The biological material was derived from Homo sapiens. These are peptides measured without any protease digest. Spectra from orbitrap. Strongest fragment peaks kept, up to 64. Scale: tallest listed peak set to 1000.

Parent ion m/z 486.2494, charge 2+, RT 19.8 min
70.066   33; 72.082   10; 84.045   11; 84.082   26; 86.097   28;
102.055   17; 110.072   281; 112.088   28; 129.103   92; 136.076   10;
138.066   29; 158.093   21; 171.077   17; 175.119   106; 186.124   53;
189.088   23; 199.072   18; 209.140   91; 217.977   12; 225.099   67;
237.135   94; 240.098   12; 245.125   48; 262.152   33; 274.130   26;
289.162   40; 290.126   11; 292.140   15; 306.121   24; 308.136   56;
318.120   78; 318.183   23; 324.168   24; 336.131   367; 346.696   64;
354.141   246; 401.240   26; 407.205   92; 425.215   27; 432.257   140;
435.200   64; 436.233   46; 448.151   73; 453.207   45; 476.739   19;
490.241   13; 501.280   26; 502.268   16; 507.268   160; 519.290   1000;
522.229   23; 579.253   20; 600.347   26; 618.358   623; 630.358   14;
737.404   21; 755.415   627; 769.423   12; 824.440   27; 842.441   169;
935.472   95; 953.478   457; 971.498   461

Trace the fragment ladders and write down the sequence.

Neutral mass 970.484 Da (precursor m/z 486.2494, 2+).

y series (read from the C-terminus; start 19.018, water plus a proton):
y1 175.119: +156.101 = R
y2 262.152: +87.033 = S
y4 432.257: +170.105 = maybe A + V, or G + L/I; order not shown
y5 519.290: +87.033 = S
y6 618.358: +99.068 = V
y7 755.415: +137.057 = H
y8 842.441: +87.026 = S
Delta mass, final y ion to intact peptide (MH+): 129.05 = E

b series | from N-terminus | start H+ (1.007):
b? 354.141: +353.134 = an open gap
b? 453.207: +99.066 = V

Combined: ESHVS{170.105}SR. These steps give only the mass of each gap.

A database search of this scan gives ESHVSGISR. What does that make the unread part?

- GI: calculated 170.106, observed 170.105
The peptide's calculated mass is 970.483 Da.

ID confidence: 99%
Peak identities:
ion	m/z
y1 +R	175.119
y2 +S	262.152
y4 +GI	432.257
y5 +S	519.290
y6 +V	618.358
y7 +H	755.415
y8 +S	842.441
b3 +ESH	354.141
b4 +V	453.207
y1-NH3	158.093
y2-NH3	245.125
y5-H2O	501.280
y5-NH3	502.268
y6-H2O	600.347
y7-H2O	737.404
y8-H2O	824.440
b2-H2O	199.072
b3-H2O	336.131
b4-H2O	435.200
b5-H2O	522.229
b6-H2O	579.253
b6-H2O++	290.126
a1	102.055
a2	189.088
a4	425.215
precursor	971.498
int(HV-CO)	209.140
int(SH)	225.099
int(HV)	237.135
int(SHV)	324.168
V immonium	72.082
E-H2O immonium	84.045
L/I immonium	86.097
H immonium	110.072
R-NH3 immonium	112.088